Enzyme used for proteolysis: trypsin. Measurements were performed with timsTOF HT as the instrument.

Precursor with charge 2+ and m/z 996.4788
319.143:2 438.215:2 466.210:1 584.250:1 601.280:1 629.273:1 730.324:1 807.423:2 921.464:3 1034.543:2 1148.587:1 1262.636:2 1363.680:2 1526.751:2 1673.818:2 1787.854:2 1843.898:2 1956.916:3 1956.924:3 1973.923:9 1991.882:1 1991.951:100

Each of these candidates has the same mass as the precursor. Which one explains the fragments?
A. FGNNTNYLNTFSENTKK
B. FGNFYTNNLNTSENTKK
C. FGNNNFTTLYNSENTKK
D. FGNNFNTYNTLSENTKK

B (FGNFYTNNLNTSENTKK). Tally of matched b and y ions: 3 for A, 13 for B, 3 for C and 4 for D.

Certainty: 99%
Annotation: [(1991.951, "precursor"), (921.464, "y8"), (1673.818, "y14"), (438.215, "a4"), (1034.543, "y9"), (1363.680, "y12"), (1787.854, "y15"), (1526.751, "y13"), (319.143, "b3"), (1262.636, "y11"), (807.423, "y7"), (629.273, "b5"), (601.280, "a5"), (1148.587, "y10"), (730.324, "b6"), (466.210, "b4")]